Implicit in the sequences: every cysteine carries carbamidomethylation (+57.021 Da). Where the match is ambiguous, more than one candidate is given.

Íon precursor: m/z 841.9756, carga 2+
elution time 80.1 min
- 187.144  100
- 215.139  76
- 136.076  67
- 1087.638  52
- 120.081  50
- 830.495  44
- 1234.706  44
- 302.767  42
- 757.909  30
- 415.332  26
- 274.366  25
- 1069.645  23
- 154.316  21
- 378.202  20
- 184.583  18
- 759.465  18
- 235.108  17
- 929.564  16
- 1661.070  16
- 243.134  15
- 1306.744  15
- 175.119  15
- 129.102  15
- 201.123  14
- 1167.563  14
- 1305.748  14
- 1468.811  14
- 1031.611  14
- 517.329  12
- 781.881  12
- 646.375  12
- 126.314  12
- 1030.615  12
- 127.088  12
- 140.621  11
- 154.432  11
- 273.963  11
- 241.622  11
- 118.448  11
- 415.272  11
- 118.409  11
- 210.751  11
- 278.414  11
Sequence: TIYAFGTVALEVLGTK
Probability: 99%
Formula: C79H127N17O23 | Mass error: +4.5 ppm | Share of listed intensity explained: 66% | Bond coverage: 10 of 15 | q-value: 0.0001 | Protein match: Titin (sls, Q9I7U4) | Location: 3080-3095 | Taxon: Drosophila melanogaster | Observed mass: 1681.937 Da | Order not fixed by the main ion series: T1-I2, V12-K16
Marked peaks: 187.14 (a(2)); 215.14 (b(2)); 136.08 (immonium Y); 1087.64 (y(11)); 120.08 (immonium F); 830.50 (y(8)); 1234.71 (y(12)); 1069.65 (y(11)-H2O); 378.20 (b(3)); 759.47 (y(7)); 235.11 (int(YA)); 929.56 (y(9)); 243.13 (int(LE)); 1306.74 (y(13) 13C); 129.10 (y(1)-H2O); 201.12 (int(TV)); 1305.75 (y(13)); 1468.81 (y(14)); 1031.61 (y(10) 13C); 517.33 (y(5)); 646.38 (y(6)); 1030.62 (y(10))

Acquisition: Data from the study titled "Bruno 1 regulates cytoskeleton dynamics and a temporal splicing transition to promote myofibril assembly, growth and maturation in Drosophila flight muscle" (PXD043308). Sample source (organism): Drosophila melanogaster. Experimental condition: material: flight muscle. Cleaved with trypsin. These are HCD spectra acquired on Q Exactive HF.